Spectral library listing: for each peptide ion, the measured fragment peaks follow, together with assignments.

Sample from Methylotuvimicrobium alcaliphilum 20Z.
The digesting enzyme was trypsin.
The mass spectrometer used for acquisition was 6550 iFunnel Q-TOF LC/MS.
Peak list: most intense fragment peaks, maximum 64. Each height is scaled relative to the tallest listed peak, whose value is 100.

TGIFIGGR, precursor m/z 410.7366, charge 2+
<pre>
86.097:100 [imm. L/I]
549.313:73 [y5]
272.160:30 [b3]
402.244:27 [y4]
413.233:22
159.081:19
289.162:19 [y3]
173.127:13
414.246:13
120.080:12 [imm. F]
504.290:11
207.111:11
331.703:11 [y6++]
419.228:10 [b4]
102.054:9
662.398:8 [y6]
719.415:8 [y7]
282.781:7
261.161:7 [internal IF]
70.064:6
87.078:6
360.155:6
244.166:5 [a3]
624.338:4
287.176:4
72.080:4
545.350:4
132.101:4
623.337:4
306.172:4
219.148:4
202.127:4
201.123:4
153.599:4
346.650:4
262.149:4
74.059:4 [imm. T]
412.698:4
275.661:3
430.213:3
328.162:3
349.189:3
404.237:3
130.061:3
274.168:3
560.382:3
348.184:3
378.037:3
267.061:3
232.139:3 [y2]
185.128:3
574.360:3
530.330:3
393.190:3
500.284:3
401.735:3 [prec-H2O++]
382.189:3
332.200:3
303.176:3
370.267:3
136.073:3
371.239:3
296.157:3
564.307:3
</pre>
Assignment confidence: 95%

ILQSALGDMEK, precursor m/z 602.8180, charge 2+
<pre>
86.096:100 [imm. L/I]
199.180:86 [a2]
227.175:74 [b2]
101.070:44 [imm. Q]
978.456:42 [y9]
850.399:40 [y8]
355.228:39
489.730:30 [y9++]
480.728:27 [y9-H2O++]
579.244:26 [y5]
763.363:26 [y7]
692.329:25 [y6]
498.326:24
481.721:19
604.732:18
482.251:15
143.115:13
605.284:12
357.194:12
216.097:11 [internal QS]
546.273:11 [y10++]
242.149:9 [internal LQ]
1091.536:9 [y10]
356.236:8
593.811:8 [prec-H2O++]
405.225:8
513.304:8 [b5]
147.111:8 [y1]
424.261:8 [b4-H2O]
961.435:7 [y9-NH3]
205.119:7
425.274:7
626.386:7 [b6]
442.266:7 [b4]
385.244:7
555.239:6
605.911:6
919.473:6
606.298:6
171.077:6
273.164:6
623.271:5
88.039:5 [imm. D]
563.599:5
164.071:5
203.118:5
229.113:5
555.705:5
129.103:5 [y1-H2O]
407.195:5 [y3]
400.677:5
748.348:5
201.122:5
474.212:5
136.074:5
463.214:5
72.080:5
120.085:4
590.292:4
133.061:4
302.107:4
84.080:4 [imm. K-NH3]
455.285:4
486.167:4
</pre>
Assignment confidence: 90%